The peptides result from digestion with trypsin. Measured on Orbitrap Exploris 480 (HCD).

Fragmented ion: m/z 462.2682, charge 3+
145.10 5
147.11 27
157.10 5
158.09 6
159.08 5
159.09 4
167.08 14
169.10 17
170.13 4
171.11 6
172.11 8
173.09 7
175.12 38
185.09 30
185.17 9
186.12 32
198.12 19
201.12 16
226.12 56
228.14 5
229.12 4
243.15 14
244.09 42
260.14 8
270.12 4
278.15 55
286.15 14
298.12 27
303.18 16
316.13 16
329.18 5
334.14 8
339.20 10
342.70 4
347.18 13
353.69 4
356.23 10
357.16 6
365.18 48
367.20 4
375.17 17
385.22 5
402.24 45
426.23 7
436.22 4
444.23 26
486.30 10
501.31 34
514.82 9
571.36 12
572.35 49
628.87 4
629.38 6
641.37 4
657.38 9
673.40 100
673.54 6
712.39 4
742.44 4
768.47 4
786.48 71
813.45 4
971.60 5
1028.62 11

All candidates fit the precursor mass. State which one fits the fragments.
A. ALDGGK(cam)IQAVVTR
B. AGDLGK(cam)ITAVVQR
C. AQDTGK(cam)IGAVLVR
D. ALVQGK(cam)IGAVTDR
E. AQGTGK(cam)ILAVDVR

The answer is B, AGDLGK(cam)ITAVVQR.

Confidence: good
Fragment ions:
145.10 → int TA-28
158.09 → y1-17
171.11 → int LG
173.09 → int TA
175.12 → y1
201.12 → int DL-28
228.14 → int VQ
229.12 → int DL
243.15 → int GK(cam)
244.09 → b3
286.15 → y2-17
303.18 → y2
356.23 → int LGK(cam)
385.22 → y3-17
402.24 → y3
486.30 → y8^2+
501.31 → y4
514.82 → y9^2+
571.36 → y10^2+
572.35 → y5
628.87 → y11^2+
657.38 → y12^2+
673.40 → y6
712.39 → b7
768.47 → y7-18
786.48 → y7
813.45 → b8
971.60 → y8
1028.62 → y9